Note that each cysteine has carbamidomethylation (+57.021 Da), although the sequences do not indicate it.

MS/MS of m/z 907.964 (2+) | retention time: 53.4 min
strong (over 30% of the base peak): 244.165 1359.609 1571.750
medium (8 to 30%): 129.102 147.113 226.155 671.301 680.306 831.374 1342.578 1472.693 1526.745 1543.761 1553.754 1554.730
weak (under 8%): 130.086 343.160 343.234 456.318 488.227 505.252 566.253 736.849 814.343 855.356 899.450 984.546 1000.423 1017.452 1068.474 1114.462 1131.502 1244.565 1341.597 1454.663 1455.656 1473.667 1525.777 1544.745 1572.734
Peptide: QYGRPNDWNIDLVPK (99%)
Mods: none | Chemical formula: C82H123N23O24 | Calculated mass: 1813.9111 Da | Backbone bonds with an ion: 8 of 14
Fragment matches:
147.113	y1 +K
244.165	y2 +P
343.234	y3 +V
456.318	y4 +L
984.546	y8
505.252	b4
831.374	b7 +PND
1017.452	b8 +W
1131.502	b9 +N
566.253	b9²⁺
1359.609	b11 +ID
680.306	b11²⁺
1472.693	b12 +L
736.849	b12²⁺
1571.750	b13 +V
129.102	y1-H2O
130.086	y1-NH3
226.155	y2-H2O
488.227	b4-NH3
814.343	b7-NH3
1000.423	b8-NH3
1114.462	b9-NH3
1341.597	b11-H2O
1342.578	b11-NH3
671.301	b11-H2O²⁺
1455.656	b12-NH3
1553.754	b13-H2O
1554.730	b13-NH3
1543.761	a13
899.450	precursor-NH3²⁺
343.160	int. NID

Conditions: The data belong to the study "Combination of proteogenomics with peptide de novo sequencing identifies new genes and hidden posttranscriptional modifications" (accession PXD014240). Sample organism: Sordaria macrospora. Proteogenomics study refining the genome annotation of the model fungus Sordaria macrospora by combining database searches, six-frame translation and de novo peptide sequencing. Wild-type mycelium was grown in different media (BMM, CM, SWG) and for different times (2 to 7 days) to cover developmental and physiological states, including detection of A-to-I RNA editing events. Mycelium ground in liquid nitrogen, buffer extraction, ethanol precipitation, trypsin or GluC digestion; fractionated peptides on Ultimate 3000 nanoLC with Q Exactive HF, or unfractionated on Orbitrap Fusion Lumos for label-free quantification and PRM; PEAKS searches. Conditions of this sample: strain: R19027 (wild type); genotype: wild type; genome: PRJNA391581; material: mycelium; time: 7 days; medium: BMM liquid medium; method: trypsin digestion, pH 8. Proteolysis was carried out with trypsin.